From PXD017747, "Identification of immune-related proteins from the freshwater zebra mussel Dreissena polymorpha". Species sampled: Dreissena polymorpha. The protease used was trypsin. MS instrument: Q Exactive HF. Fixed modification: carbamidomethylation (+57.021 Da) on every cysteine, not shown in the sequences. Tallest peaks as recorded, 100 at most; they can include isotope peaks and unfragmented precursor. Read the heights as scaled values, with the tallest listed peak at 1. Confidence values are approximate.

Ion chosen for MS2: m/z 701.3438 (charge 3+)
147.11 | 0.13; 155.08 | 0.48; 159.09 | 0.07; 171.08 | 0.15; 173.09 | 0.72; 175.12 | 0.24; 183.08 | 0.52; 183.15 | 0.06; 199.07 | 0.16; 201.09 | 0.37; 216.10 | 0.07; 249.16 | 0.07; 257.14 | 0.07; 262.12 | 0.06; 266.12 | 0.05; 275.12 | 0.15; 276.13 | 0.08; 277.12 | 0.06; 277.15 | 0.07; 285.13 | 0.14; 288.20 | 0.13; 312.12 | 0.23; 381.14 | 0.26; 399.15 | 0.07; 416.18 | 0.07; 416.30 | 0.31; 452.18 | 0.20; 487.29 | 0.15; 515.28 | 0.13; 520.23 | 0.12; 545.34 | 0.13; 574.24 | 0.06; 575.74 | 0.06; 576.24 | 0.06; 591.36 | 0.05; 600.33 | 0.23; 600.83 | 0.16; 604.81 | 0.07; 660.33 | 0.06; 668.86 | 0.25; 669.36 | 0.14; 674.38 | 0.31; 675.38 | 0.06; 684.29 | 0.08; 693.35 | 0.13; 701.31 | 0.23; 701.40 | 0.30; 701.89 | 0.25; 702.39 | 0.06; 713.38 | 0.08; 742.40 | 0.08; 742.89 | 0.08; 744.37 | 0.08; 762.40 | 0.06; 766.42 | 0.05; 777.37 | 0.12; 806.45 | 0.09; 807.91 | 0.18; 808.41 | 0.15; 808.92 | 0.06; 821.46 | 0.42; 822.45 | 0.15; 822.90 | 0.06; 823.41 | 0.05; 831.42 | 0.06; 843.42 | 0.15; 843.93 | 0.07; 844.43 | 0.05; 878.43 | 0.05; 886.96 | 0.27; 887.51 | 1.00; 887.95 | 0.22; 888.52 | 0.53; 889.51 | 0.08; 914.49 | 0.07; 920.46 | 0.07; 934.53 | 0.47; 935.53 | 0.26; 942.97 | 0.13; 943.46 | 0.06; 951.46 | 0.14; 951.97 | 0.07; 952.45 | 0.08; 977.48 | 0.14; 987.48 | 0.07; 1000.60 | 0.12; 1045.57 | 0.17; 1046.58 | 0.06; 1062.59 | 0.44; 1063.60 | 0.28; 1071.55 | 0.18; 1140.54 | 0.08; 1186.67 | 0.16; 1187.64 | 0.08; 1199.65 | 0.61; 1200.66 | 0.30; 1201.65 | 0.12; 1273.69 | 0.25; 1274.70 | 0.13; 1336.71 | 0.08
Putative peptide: EAESAMFHHQLFEELRK
Confidence: firm
Chemical formula: C93H140N26O28S | Precursor mass error: +2.1 ppm | Backbone bonds with an ion: 14 of 16 | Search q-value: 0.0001 | Protein match: Pyruvate kinase (DPMN_181123, A0A9D4I507) | Protein's organism: Dreissena polymorpha | Precursor neutral mass: 2101.010 Da
Peaks accounted for: y1 (147.11), a2 (173.09), b2-H2O (183.08), b2 (201.09), int FH-CO (257.14), int HQ (266.12), int HH (275.12), int FE (277.12), int FH (285.13), b3-H2O (312.12), b4-H2O (399.15), int MFH (416.18), y3 (416.30), y4 (545.34), b10-H2O^2 (575.74), b10-H2O^2 iso1 (576.24), y9^2 (600.33), y9^2 iso1 (600.83), y10^2 (668.86), y10^2 iso1 (669.36), y5 (674.38), y11^2 (742.40), y12^2 (807.91), y12^2 iso1 (808.41), y12^2 iso2 (808.92), y6 (821.46), y6 iso1 (822.45), y13^2 (843.42), y13^2 iso1 (843.93), y13^2 iso2 (844.43), y14-NH3^2 (878.43), y14^2 (886.96), y7 (934.53), y7 iso1 (935.53), y15-NH3^2 (942.97), y15-NH3^2 iso1 (943.46), y15^2 (951.46), y15^2 iso1 (951.97), y8-NH3 (1045.57), y8-NH3 iso1 (1046.58), y8 (1062.59), y8 iso1 (1063.60), y9 (1199.65), y9 iso1 (1200.66), y9 iso2 (1201.65), y10 (1336.71)